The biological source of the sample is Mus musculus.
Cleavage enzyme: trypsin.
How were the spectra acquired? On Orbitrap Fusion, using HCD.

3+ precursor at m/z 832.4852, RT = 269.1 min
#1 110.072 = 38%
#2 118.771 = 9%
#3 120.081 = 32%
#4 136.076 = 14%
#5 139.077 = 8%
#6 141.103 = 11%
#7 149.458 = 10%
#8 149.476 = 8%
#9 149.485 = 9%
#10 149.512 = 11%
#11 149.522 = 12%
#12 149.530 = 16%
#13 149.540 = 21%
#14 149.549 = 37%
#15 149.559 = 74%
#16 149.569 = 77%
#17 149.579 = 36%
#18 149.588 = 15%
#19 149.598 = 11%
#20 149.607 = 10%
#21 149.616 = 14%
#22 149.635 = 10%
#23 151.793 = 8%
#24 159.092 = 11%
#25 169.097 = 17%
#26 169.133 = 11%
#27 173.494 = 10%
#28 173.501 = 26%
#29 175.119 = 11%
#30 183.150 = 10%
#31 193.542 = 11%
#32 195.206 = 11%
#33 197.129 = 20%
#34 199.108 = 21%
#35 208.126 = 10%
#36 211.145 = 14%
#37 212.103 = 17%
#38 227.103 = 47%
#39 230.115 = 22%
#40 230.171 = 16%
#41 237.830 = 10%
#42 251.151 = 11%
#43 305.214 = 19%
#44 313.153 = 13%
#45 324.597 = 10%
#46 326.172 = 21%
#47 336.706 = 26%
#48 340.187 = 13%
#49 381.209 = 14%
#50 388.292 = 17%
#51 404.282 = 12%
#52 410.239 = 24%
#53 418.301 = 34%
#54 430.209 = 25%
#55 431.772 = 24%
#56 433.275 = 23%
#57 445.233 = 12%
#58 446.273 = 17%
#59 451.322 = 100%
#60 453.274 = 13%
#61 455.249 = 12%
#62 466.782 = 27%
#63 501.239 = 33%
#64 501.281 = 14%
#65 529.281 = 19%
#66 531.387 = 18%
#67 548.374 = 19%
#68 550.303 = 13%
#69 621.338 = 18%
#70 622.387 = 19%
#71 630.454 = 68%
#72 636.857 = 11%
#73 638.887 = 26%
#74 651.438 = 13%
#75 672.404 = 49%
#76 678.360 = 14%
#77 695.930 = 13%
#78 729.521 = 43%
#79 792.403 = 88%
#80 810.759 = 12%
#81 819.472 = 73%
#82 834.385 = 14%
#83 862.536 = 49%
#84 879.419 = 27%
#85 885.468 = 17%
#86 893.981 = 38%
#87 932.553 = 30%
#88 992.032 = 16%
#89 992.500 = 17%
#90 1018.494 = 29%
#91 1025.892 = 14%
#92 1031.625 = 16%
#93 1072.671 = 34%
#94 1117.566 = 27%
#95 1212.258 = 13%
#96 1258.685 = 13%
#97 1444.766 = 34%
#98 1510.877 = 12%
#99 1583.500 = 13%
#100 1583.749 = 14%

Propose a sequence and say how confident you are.
(+304.21)-QPAAFIVTQYPLPNTVK(+304.21)
Conf.: 90%
Could also be: none

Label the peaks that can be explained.
imm(F) at 120.081 | imm(Y) at 136.076 | tag ion at 305.214 | PNT internal at 313.153 | y5^2+ at 431.772 | b1 at 433.275 | y1 at 451.322 | y3 at 651.438 | b4 at 672.404 | b5 at 819.472 | y5 at 862.536 | b6 at 932.553 | b7 at 1031.625 | y7 at 1072.671

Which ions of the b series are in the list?
b1, b4, b5, b6 and b7.